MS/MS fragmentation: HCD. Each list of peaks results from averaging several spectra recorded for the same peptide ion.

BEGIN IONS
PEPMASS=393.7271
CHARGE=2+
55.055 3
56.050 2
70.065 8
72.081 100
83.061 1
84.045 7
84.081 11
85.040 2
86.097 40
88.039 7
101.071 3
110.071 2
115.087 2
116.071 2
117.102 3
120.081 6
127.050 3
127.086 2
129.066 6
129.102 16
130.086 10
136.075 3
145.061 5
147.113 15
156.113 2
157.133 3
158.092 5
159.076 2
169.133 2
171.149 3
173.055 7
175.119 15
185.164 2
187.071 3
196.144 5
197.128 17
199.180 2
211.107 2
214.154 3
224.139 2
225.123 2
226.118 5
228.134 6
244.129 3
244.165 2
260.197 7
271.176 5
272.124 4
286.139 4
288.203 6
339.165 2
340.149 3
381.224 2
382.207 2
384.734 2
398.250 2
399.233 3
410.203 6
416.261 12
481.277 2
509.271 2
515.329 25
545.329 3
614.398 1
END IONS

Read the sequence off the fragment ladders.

The precursor ion (m/z 393.7271, charge 2+) has a neutral mass of 785.440 Da.

y ions, from the C-terminus, starting at water plus a proton (19.018):
y1 175.119: +156.101 = R
y2 288.203: +113.084 = L/I
y3 416.261: +128.058 = Q
y4 515.329: +99.068 = V
y5 614.398: +99.069 = V
Difference between MH+ and the last y ion: 172.05 = a gap (could be D + G, in either order)

b ions, from the N-terminus, starting at a proton (1.007):
b2 173.055: +172.048 = a gap (could be D + G, in either order)
b3 272.124: +99.069 = V

What the steps support is [gap 172.048]VVQLR; they leave the rest open. Any L could be I.

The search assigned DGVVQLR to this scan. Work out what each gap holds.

172.048: DG, 172.048 by calculation
Peptide mass: 785.440 Da (calculated).

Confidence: almost certain
Peaks accounted for: 72.08: immonium V, 84.05: immonium Q-17, 86.10: immonium L/I, 88.04: a1, 101.07: immonium Q, 145.06: a2, 158.09: y1-17, 173.06: b2, 175.12: y1, 228.13: int. VQ, 244.13: a3, 271.18: y2-17, 272.12: b3, 288.20: y2, 398.25: y3-18, 399.23: y3-17, 416.26: y3, 515.33: y4, 614.40: y5